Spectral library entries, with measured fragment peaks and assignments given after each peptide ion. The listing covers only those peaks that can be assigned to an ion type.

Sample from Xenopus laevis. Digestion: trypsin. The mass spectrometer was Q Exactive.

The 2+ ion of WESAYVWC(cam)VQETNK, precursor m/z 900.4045
{"mz": 129.102, "int": 0.448} [y1-H2O]
{"mz": 130.086, "int": 0.099} [y1-NH3]
{"mz": 133.043, "int": 0.106} [imm(C(cam))]
{"mz": 136.076, "int": 0.656} [imm(Y)]
{"mz": 147.113, "int": 0.108} [y1]
{"mz": 159.092, "int": 1.000} [imm(W)]
{"mz": 228.134, "int": 0.067} [internal VQ]
{"mz": 232.112, "int": 0.068} [internal C(cam)V-CO]
{"mz": 240.098, "int": 0.065} [internal QE-H2O]
{"mz": 258.108, "int": 0.069} [internal QE]
{"mz": 260.107, "int": 0.072} [internal C(cam)V]
{"mz": 261.156, "int": 0.122} [y2]
{"mz": 286.156, "int": 0.100} [internal VW]
{"mz": 288.136, "int": 0.144} [a2]
{"mz": 304.130, "int": 0.078} [internal SAY-H2O]
{"mz": 316.129, "int": 0.317} [b2]
{"mz": 322.140, "int": 0.156} [internal SAY]
{"mz": 347.116, "int": 0.117} [internal WC(cam)]
{"mz": 362.204, "int": 0.158} [y3]
{"mz": 385.150, "int": 0.135} [b3-H2O]
{"mz": 388.163, "int": 0.078} [internal C(cam)VQ]
{"mz": 446.185, "int": 0.117} [internal VWC(cam)]
{"mz": 473.240, "int": 0.095} [y4-H2O]
{"mz": 491.247, "int": 0.133} [y4]
{"mz": 601.298, "int": 0.089} [y5-H2O]
{"mz": 602.280, "int": 0.148} [y5-NH3]
{"mz": 619.311, "int": 0.151} [y5]
{"mz": 718.379, "int": 0.133} [y6]
{"mz": 878.403, "int": 0.254} [y7]
{"mz": 1064.482, "int": 0.335} [y8]
{"mz": 1163.552, "int": 0.149} [y9]
{"mz": 1326.615, "int": 0.077} [y10]
Reliability: secure, 99%